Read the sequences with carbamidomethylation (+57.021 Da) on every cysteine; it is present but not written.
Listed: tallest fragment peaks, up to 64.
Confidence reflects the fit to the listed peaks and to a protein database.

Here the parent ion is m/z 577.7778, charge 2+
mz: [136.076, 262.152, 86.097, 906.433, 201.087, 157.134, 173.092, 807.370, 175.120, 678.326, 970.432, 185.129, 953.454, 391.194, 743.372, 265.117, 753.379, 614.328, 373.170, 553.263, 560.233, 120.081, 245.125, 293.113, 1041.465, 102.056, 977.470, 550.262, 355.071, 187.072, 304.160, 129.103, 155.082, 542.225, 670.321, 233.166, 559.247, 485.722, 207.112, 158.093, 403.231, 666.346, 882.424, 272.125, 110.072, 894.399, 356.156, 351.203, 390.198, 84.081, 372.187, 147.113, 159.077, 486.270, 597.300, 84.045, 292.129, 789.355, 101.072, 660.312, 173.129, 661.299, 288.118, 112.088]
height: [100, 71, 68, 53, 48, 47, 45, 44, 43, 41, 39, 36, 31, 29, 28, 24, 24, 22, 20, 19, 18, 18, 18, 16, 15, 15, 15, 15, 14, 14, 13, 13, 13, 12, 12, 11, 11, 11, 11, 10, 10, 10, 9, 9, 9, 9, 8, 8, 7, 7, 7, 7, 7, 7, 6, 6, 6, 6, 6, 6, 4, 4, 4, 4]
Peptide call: LAYEQM(ox)VER
ID confidence: secure
Molecular formula: C49H79N13O17S
Calculated monoisotopic mass: 1153.5438 Da
Matched intensity: 52%
Bond coverage: 8 of 8
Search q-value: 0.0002
Species: Sordaria macrospora
Observed mass: 1153.541 Da
Order not shown by the fragments: none
Labelled peaks: 84.05 immonium E-H2O; 86.10 immonium L/I; 101.07 immonium Q; 102.06 immonium E; 112.09 immonium R-NH3; 136.08 immonium Y; 157.13 a(2); 158.09 y(1)-NH3; 175.12 y(1); 185.13 b(2); 304.16 y(2); 403.23 y(3); 485.72 y(7) 2+; 486.27 y(4)-CH4SO; 550.26 y(4); 614.33 y(5)-CH4SO; 660.31 y(5)-H2O; 661.30 y(5)-NH3; 678.33 y(5); 743.37 y(6)-CH4SO; 789.36 y(6)-H2O; 807.37 y(6); 906.43 y(7)-CH4SO; 970.43 y(7); 977.47 y(8)-CH4SO; 1041.47 y(8)

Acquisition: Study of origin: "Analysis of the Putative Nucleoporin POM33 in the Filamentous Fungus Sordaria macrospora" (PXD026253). The specimen is from Sordaria macrospora. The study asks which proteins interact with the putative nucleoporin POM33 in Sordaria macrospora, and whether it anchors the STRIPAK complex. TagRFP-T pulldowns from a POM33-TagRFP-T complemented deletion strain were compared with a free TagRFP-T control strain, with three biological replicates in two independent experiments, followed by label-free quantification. Sample conditions: material: mycelium; medium: biomalt maize medium (BMM), liquid; time: 3 days growth; extract: anti-TagRFP-T pulldown, in-gel tryptic digest. Peptides were produced with trypsin as the protease. Acquired on Q Exactive HF. Where isotope peaks gave a fragment's charge, it was converted to its singly charged m/z.